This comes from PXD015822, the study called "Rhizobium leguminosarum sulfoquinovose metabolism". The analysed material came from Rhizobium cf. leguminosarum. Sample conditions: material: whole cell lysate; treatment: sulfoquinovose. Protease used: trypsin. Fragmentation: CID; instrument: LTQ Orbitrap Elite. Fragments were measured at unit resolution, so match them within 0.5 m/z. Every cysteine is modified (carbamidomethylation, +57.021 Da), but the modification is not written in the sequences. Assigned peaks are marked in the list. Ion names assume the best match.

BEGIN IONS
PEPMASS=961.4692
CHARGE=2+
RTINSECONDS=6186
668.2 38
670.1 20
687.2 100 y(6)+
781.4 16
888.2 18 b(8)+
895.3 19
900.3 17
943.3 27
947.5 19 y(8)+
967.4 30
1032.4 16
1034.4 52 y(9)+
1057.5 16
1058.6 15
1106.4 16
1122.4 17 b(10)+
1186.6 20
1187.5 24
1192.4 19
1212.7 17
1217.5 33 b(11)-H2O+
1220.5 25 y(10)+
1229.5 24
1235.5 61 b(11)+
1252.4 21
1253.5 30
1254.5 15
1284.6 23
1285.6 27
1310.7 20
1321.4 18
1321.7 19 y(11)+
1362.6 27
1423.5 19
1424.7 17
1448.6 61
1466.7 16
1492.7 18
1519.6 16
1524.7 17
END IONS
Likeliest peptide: GMLEAVTWSFIPEDQAK
Assignment confidence: 90%
Close rivals: none
Molecular formula: C87H132N20O27S; Monoisotopic mass: 1920.9292 Da; Precursor mass error: -2.8 ppm; Intensity explained: 33%; Backbone bonds with an ion: 6 of 16; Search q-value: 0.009; Measured neutral mass: 1920.924 Da